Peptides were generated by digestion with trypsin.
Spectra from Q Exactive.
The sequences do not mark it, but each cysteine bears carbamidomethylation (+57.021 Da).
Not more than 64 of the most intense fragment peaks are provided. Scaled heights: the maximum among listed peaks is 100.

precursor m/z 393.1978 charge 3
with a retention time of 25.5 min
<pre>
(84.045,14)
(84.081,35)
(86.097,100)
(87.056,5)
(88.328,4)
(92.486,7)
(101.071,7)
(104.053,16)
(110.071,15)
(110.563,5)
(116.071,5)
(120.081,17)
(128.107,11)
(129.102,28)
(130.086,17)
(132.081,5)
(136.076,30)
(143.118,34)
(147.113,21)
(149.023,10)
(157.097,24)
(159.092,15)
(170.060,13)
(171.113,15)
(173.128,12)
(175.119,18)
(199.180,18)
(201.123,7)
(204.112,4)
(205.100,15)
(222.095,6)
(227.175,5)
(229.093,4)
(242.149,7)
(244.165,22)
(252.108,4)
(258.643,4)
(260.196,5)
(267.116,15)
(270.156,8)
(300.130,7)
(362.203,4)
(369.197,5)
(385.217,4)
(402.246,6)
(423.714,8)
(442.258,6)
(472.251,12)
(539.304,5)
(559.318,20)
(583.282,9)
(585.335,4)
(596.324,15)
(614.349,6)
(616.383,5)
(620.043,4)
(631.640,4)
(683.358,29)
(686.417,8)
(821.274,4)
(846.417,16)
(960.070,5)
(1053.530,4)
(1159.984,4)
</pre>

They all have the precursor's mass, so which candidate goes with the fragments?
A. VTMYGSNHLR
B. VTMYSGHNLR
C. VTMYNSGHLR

Candidate B. Matches (b and y ions) = 7 for A, 9 for B and 5 for C.

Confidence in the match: 0.99
Assigned peaks: 86.097 = imm. L/I, 87.056 = imm. N, 104.053 = imm. M, 110.071 = imm. H, 136.076 = imm. Y, 173.128 = a2, 175.119 = y1, 201.123 = b2, 270.156 = y4^2+, 385.217 = y3-NH3, 402.246 = y3, 423.714 = y7^2+, 539.304 = y4, 596.324 = y5, 683.358 = y6, 846.417 = y7